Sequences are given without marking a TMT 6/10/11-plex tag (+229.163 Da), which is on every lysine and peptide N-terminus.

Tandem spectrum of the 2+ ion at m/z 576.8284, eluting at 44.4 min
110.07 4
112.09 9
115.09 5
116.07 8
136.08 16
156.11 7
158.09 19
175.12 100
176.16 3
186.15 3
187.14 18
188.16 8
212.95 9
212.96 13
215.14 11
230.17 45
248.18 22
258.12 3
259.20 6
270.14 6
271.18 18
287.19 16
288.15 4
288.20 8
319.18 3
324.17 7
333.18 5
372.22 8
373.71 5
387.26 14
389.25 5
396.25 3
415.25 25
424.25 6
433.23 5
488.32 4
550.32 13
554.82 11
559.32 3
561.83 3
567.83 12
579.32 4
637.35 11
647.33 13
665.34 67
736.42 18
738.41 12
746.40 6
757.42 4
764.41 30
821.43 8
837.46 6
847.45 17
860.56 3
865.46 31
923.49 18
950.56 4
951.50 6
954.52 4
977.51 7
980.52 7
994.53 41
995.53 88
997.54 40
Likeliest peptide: GQYSVTLR (confidence 99%)
PTMs: only the fixed ones | Monoisotopic mass: 1151.6502 Da | Explained intensity: 60% | Measured neutral mass: 1151.642 Da
Fragment matches:
175.12,y1
665.34,b4
230.17,intact tag
865.46,b6
764.41,b5
415.25,b2
158.09,y1-17
736.42,a5
187.14,internal TL-28
271.18,y2-17
847.45,b6-18
287.19,b1
136.08,imm(Y)
387.26,a2
550.32,a3
647.33,b4-18
738.41,y6
567.83,precursor-18(2+)
637.35,a4
215.14,internal TL
112.09,imm(R-17)
372.22,y3-17
288.20,y2
270.14,internal SVT-18
746.40,b5-18
259.20,a1
837.46,a6
389.25,y3
488.32,y4
288.15,internal SVT

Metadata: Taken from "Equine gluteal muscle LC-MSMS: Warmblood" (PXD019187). Biological source: Equus caballus. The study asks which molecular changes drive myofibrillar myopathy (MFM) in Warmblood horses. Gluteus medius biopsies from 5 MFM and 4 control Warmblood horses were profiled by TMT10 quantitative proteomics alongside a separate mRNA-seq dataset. Recorded for this sample: strain: Warmblood; material: gluteus medius muscle; mixed groups: myofibrillar myopathy and control horses in one TMT10 set; extract: RIPA buffer protein extract, tryptic peptides. Cleavage enzyme: trypsin. Note that the instrument was Q Exactive HF.